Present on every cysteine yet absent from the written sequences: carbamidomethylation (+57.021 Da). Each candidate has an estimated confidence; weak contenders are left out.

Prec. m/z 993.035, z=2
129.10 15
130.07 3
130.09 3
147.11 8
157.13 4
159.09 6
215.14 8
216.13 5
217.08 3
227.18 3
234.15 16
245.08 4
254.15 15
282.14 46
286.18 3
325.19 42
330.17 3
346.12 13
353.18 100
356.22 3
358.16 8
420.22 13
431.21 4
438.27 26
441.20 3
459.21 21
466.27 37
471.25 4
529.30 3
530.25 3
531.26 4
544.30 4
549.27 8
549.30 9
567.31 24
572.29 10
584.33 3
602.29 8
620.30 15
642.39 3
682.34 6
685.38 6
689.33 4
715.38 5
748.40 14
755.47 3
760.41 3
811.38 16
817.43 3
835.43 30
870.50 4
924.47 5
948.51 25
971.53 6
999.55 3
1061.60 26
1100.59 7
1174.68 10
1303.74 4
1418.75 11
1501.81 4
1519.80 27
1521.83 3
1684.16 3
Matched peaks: 147.11 = y1 +K | 234.15 = y2 +S | 420.22 = y3 +W | 549.27 = y4 +E | 620.30 = y5 +A | 748.40 = y6 +K | 835.43 = y7 +S | 948.51 = y8 +L | 1061.60 = y9 +L | 1174.68 = y10 +I | 1303.74 = y11 +E | 1418.75 = y12 +D | 1519.80 = y13 +T | 760.41 = y13²⁺ | 282.14 = b3 +[Gln->pyro-Glu]-QGL | 353.18 = b4 +A | 466.27 = b5 +I | 567.31 = b6 +T | 682.34 = b7 +D | 811.38 = b8 +E | 924.47 = b9 +I | 129.10 = y1-H2O | 130.09 = y1-NH3 | 216.13 = y2-H2O | 531.26 = y4-H2O | 602.29 = y5-H2O | 817.43 = y7-H2O | 549.30 = b6-H2O | 254.15 = a3 | 325.19 = a4 | 438.27 = a5 | 215.14 = int IT | 217.08 = int TD | 227.18 = int IL | 245.08 = int DE | 286.18 = int AIT | 330.17 = int ITD | 346.12 = int TDE | 356.22 = int EIL | 358.16 = int DEI | 459.21 = int ITDE | 471.25 = int DEIL | 159.09 = imm W
ID: [Gln->pyro-Glu]-QGLAITDEILLSKAEWSK
Est. probability: 99%
Modified residues: cyclisation to pyroglutamate on the N-terminus
Molecular formula: C90H145N21O29
Bond coverage: 15 of 17
Taxon: Homo sapiens
Precursor neutral mass: 1984.055 Da

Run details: Sample from Homo sapiens. Sample conditions: clinical group: histologically normal; time: fetal; material: ovary; extract: basic reversed-phase peptide fractionation; method: basic reversed-phase fractionation, LTQ Orbitrap Elite; fraction: 17. Peptides were generated by digestion with trypsin. The fragments were produced by HCD.